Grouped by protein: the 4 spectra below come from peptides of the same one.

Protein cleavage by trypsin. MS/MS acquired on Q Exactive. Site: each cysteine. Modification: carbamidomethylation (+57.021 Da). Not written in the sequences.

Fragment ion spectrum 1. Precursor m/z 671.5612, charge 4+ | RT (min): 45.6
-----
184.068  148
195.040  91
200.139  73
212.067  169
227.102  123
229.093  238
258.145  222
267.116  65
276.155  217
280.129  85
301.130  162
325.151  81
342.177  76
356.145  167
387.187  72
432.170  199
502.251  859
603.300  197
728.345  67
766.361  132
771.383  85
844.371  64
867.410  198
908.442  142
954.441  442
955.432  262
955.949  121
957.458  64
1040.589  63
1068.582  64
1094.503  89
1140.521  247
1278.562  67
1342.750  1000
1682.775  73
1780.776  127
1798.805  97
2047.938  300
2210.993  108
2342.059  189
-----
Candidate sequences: {"NNIMYHIDKYNHWSTYTPEEK": "secure"}
Interpreted peaks: {"b(2)-17": 212.067, "internal PE": 227.102, "b(2)": 229.093, "y(2)-18": 258.145, "y(2)": 276.155, "internal YH": 301.130, "b(3)-17": 325.151, "b(3)": 342.177, "internal PEE": 356.145, "y(3)-18": 387.187, "internal MYH": 432.170, "y(4)": 502.251, "y(5)": 603.300, "y(6)": 766.361, "y(7)": 867.410, "y(8)": 954.441, "y(15)(2+)": 955.949, "y(9)": 1140.521, "y(13)": 1682.775, "y(14)-17": 1780.776, "b(14)-18": 1798.805, "y(16)": 2047.938, "y(18)": 2342.059}

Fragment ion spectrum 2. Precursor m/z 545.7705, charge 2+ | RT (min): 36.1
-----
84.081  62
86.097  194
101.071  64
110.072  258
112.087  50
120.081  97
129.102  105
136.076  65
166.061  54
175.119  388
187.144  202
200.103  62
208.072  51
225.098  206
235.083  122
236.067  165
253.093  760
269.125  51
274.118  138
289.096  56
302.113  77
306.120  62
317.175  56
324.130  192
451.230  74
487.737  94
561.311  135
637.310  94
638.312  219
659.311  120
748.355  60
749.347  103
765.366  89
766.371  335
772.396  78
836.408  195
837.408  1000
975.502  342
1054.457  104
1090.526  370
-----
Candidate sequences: {"DWIDETRR": "secure"}
Interpreted peaks: {"L/I immonium": 86.097, "R-17 immonium": 112.087, "y(1)": 175.119, "a(2)": 274.118, "b(2)": 302.113, "y(4)": 561.311, "y(5)-17": 659.311, "y(6)-17": 772.396, "y(7)": 975.502, "prec": 1090.526}
Another precursor seems to contribute: DHAQWFER, 2+, precursor 544.75. Ions: b(2) 253.093, b(3) 324.130, y(3) 451.230, y(4) 637.310, y(5) 765.366, y(6) 836.408

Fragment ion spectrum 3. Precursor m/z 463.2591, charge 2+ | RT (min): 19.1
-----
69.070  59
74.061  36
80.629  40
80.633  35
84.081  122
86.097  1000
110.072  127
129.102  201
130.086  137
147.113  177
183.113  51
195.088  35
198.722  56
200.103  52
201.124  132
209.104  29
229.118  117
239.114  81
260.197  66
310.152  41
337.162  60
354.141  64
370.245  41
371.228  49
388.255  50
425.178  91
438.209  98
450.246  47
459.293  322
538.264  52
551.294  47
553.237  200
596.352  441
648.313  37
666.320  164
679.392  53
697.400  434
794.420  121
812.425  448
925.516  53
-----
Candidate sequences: {"IDTHAQIK": "secure"}
Interpreted peaks: {"T immonium": 74.061, "K-17 immonium": 84.081, "L/I immonium": 86.097, "H immonium": 110.072, "y(1)-18": 129.102, "y(1)-17": 130.086, "y(1)": 147.113, "internal AQ": 200.103, "a(2)": 201.124, "internal HA": 209.104, "b(2)": 229.118, "internal TH": 239.114, "y(2)": 260.197, "internal THA": 310.152, "internal HAQ": 337.162, "internal DTH": 354.141, "y(3)-18": 370.245, "y(3)-17": 371.228, "y(3)": 388.255, "internal DTHA": 425.178, "internal THAQ": 438.209, "internal HAQI": 450.246, "y(4)": 459.293, "b(5)": 538.264, "y(5)": 596.352, "b(6)-18": 648.313, "b(6)": 666.320, "y(6)-18": 679.392, "y(6)": 697.400, "y(7)-18": 794.420, "y(7)": 812.425, "prec": 925.516}

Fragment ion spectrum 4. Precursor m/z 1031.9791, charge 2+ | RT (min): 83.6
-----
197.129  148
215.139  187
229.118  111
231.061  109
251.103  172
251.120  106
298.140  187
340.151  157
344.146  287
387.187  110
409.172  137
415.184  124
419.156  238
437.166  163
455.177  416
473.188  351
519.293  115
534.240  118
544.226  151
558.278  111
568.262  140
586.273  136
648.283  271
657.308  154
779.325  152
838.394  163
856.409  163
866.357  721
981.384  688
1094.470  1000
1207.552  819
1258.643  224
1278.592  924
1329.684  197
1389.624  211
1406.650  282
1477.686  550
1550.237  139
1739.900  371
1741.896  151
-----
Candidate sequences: {"EIDDLAQAIIDSMNEEEK": "secure"}
Interpreted peaks: {"a(2)": 215.139, "internal ID": 229.118, "internal DD": 231.061, "b(3)-18": 340.151, "internal IDD": 344.146, "y(3)-18": 387.187, "internal DDLA": 415.184, "b(4)-18": 455.177, "b(4)": 473.188, "y(4)": 534.240, "a(5)": 558.278, "b(5)-18": 568.262, "b(5)": 586.273, "y(5)": 648.283, "b(6)": 657.308, "y(6)": 779.325, "b(8)-18": 838.394, "b(8)": 856.409, "y(7)": 866.357, "y(8)": 981.384, "y(9)": 1094.470, "y(10)": 1207.552, "y(11)": 1278.592, "y(12)-17": 1389.624, "y(12)": 1406.650, "y(13)": 1477.686}

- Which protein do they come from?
  FprA family A-type flavoprotein (FUT82_13570, A0A0B7GWN0, Treponema phagedenis).

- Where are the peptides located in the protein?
  IDTHAQIK (118-125), DWIDETRR (189-196), NNIMYHIDKYNHWSTYTPEEK (236-256), EIDDLAQAIIDSMNEEEK (390-407).

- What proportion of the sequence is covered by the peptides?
  14%, that is 55 of 407 residues.